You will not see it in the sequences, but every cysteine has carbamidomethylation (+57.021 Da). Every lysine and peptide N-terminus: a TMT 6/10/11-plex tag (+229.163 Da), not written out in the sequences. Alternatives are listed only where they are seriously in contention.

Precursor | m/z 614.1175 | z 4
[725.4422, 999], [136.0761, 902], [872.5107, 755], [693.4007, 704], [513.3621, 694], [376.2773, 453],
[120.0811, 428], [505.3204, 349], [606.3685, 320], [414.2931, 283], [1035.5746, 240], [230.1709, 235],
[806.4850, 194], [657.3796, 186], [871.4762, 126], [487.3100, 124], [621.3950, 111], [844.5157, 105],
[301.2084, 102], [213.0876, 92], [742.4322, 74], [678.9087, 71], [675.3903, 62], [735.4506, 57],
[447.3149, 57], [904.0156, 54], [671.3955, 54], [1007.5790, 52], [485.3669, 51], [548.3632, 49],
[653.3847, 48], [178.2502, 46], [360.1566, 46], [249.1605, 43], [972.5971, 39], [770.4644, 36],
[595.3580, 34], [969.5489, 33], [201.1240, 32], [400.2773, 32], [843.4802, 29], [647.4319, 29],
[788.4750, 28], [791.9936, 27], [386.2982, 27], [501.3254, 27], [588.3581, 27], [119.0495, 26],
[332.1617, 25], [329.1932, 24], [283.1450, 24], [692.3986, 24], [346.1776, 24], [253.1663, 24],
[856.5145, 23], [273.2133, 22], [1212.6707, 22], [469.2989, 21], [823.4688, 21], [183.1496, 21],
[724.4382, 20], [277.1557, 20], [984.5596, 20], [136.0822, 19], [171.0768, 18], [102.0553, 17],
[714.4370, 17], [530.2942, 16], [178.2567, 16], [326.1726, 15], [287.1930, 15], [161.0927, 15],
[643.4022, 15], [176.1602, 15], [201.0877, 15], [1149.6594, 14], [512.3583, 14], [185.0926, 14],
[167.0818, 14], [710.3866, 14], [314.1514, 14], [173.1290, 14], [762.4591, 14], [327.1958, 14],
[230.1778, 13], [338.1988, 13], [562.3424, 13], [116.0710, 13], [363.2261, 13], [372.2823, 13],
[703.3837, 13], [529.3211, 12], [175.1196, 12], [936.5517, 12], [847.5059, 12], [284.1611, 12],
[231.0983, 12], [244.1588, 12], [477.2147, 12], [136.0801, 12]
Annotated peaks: {"y_1": 376.2773, "y_2": 447.3149, "y_3": 548.3632, "y_4": 647.4319, "y_5": 762.4591, "y_7": 972.5971, "y_9²⁺": 621.3950, "y_10²⁺": 678.9087, "y_11²⁺": 735.4506, "y_12²⁺": 791.9936, "y_13²⁺": 856.5145, "b_1": 287.1930, "b_2": 400.2773, "b_3": 487.3100, "b_5": 671.3955, "b_6": 742.4322, "b_7": 871.4762, "b_8": 984.5596, "b_10": 1212.6707, "b_15²⁺": 904.0156, "y_13-H2O²⁺": 847.5059, "b_3-H2O": 469.2989, "b_5-H2O": 653.3847, "a_2": 372.2823, "a_5": 643.4022, "a_6": 714.4370, "a_7": 843.4802, "immonium E": 102.0553, "intact tag": 230.1709}
ID: GLSPSAELIDLRPIDVTAK (99%)
Formula: C104[13C]8H191N25[15N]2O33
Explained intensity: 20%
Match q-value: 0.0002
Protein match: Transcriptional regulator, GntR family (Dhaf_2626, B8FVE3)
Protein's organism: Desulfitobacterium hafniense
Observed mass: 2452.441 Da
Residues whose order the peaks leave open: P4-S5, L11-R12, P13-I14

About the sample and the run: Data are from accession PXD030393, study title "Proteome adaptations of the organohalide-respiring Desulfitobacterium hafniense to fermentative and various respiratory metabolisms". Derived from Desulfitobacterium hafniense DCB-2. Conditions of this sample: strain: DCB-2; material: cells; extract: OFF-Gel peptide fraction; fraction: 02. Digestion of the proteins employed trypsin. Spectra were recorded on Orbitrap Fusion Lumos using HCD fragmentation.